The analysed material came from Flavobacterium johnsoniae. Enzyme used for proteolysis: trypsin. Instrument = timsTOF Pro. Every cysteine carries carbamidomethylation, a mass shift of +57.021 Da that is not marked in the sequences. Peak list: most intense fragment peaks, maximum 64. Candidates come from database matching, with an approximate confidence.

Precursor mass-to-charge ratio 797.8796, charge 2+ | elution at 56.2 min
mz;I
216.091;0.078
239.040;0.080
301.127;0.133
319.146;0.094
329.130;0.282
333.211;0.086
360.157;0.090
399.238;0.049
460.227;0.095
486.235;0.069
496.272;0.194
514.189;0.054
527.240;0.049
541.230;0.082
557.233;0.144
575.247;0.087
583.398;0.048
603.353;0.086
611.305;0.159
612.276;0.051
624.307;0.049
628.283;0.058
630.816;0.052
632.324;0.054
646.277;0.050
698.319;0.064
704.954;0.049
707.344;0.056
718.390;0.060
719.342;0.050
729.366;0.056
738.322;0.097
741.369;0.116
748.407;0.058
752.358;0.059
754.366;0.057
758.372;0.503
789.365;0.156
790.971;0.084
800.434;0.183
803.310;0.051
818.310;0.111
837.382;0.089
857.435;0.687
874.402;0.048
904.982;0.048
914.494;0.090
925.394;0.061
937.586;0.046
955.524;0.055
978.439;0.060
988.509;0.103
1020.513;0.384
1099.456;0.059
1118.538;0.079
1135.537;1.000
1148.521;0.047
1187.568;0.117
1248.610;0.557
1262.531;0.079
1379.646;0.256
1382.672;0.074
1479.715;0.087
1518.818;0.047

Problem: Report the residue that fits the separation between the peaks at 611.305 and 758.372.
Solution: Spacing 147.067 -> phenylalanine (F), residue mass 147.068.

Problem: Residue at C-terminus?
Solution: Lysine, symbol K.

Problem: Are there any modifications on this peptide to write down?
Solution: No, none.

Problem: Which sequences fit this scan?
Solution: NTMLDYVFDYVSK (prob. 99%)

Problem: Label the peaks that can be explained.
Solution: [(1135.537, "y(9)+"), (857.435, "y(7)+"), (1248.610, "y(10)+"), (758.372, "y(6)+"), (1020.513, "y(8)+"), (329.130, "b(3)-H2O+"), (1379.646, "y(11)+"), (496.272, "y(4)+"), (611.305, "y(5)+"), (789.365, "p-NH3++"), (557.233, "b(5)-H2O+"), (738.322, "b(6)+"), (460.227, "b(4)+"), (319.146, "a(3)+"), (360.157, "internal MLD"), (837.382, "b(7)+"), (575.247, "b(5)+"), (333.211, "y(3)+"), (1262.531, "b(10)+"), (1099.456, "b(9)+")]

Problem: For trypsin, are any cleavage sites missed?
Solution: No site was missed.